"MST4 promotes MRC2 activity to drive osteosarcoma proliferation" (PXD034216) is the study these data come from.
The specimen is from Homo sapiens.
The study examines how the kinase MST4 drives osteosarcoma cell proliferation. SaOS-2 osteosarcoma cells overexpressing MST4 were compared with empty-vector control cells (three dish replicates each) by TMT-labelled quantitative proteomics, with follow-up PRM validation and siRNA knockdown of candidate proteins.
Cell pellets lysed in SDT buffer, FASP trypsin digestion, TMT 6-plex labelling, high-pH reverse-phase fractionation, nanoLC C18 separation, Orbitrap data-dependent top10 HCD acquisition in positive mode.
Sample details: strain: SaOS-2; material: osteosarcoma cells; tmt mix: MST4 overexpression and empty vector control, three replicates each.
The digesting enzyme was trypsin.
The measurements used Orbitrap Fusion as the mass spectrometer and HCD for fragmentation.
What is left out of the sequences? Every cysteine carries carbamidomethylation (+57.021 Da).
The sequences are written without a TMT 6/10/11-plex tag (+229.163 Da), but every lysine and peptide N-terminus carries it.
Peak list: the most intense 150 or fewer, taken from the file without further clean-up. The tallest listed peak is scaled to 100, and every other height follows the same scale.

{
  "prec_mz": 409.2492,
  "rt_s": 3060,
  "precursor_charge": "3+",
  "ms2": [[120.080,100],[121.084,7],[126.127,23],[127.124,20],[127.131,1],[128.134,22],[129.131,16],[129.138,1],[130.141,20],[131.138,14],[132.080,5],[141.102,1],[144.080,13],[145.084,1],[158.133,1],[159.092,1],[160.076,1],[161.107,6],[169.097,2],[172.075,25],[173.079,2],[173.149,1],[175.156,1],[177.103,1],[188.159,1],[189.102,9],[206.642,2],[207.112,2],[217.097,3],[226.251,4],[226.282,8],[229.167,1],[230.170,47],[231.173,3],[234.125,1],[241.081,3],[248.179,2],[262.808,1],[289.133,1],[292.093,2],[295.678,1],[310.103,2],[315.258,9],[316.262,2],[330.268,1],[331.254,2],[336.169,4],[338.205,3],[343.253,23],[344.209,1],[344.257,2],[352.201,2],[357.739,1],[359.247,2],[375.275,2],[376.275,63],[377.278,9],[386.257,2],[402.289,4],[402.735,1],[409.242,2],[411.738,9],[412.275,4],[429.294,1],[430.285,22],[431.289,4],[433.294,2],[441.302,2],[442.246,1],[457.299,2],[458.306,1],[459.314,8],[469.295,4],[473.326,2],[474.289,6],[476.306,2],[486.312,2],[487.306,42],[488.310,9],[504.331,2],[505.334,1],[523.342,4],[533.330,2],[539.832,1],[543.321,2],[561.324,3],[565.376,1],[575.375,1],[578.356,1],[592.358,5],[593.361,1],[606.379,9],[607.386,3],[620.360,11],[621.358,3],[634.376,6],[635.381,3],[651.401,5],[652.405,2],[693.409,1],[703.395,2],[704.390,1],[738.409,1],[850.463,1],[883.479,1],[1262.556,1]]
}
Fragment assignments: y1 +K at 376.275, y2 +F at 523.342, y3 +S(-h2o) at 592.358, y6 +SGF at 883.479, y6^2+ at 442.246, b1 +L at 343.253, b2 +S at 430.285, b3 +G at 487.306, b4 +F at 634.376, b5 +S(-h2o) at 703.395, b6 +F at 850.463, y1-NH3 at 359.247, y2-H2O at 505.334, b2-H2O at 412.275, b3-H2O at 469.295, a1 at 315.258, a2 at 402.289, a3 at 459.314, a4 at 606.379, internal FS(-h2o)-CO at 189.102, internal FS(-h2o) at 217.097, imm. F at 120.080, whole tag at 230.170, reporter at 126.127, reporter at 127.124, reporter at 127.131, reporter at 128.134, reporter at 129.131, reporter at 129.138, reporter at 130.141, reporter at 131.138, imm. F isotope at 121.084, whole tag isotope at 231.173, a1 isotope at 316.262, b1 isotope at 344.257, y1 isotope at 377.278, b2 isotope at 431.289, b3 isotope at 488.310, y3 isotope at 593.361, a4 isotope at 607.386, b4 isotope at 635.381
Candidate peptides:
- LSGFS(-h2o)FK (confidence 90%)
PTMs: dehydration on S5 | Molecular formula: C54[13C]8H94N10[15N]2O13 | Precursor mass error: -1.2 ppm | Intensity explained: 74% | Taxon: Homo sapiens | Observed mass: 1224.726 Da